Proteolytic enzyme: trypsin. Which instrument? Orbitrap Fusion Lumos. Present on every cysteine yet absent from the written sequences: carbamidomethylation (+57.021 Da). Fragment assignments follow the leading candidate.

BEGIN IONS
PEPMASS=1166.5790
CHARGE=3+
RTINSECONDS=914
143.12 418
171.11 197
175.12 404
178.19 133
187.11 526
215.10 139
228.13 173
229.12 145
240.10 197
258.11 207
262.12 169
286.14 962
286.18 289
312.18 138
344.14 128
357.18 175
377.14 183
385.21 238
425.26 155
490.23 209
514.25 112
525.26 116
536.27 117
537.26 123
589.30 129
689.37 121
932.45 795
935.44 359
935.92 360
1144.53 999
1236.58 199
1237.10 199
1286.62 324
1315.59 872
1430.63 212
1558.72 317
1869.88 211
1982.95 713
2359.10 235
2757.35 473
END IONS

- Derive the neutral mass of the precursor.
  3496.715 Da, obtained as 3 × (m/z − 1.00728).

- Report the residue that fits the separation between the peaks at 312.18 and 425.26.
  Subtraction gives 113.08, which matches the residue mass of leucine or isoleucine (L/I) (113.08).

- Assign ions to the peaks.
  y1 +R 175.12, y2 +H 312.18, y3 +L 425.26, y5 +TY 689.37, y7 +NE 932.45, y9 +PD 1144.53, y11 +GN 1315.59, y12 +D 1430.63, y13 +K 1558.72, y16 +PVD 1869.88, y16²⁺ 935.44, y17 +L 1982.95, y20 +NFD 2359.10, y21²⁺ +I 1236.58, y24 +SVV 2757.35, b2 +GI 171.11, b3 +D 286.14, b4 +V 385.21, b5 +E 514.25, a2 143.12, int(VS) 187.11, int(DV) 215.10, int(QV) 228.13, int(ID) 229.12, int(EQ-H2O) 240.10, int(EQ) 258.11, int(NF) 262.12, int(VSV) 286.18, int(DVE) 344.14, int(VEQ) 357.18, int(NFD) 377.14, int(INFD) 490.23

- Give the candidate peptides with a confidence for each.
  - GIDVEQVSVVINFDLPVDKDGNPDNETYLHR (0.99)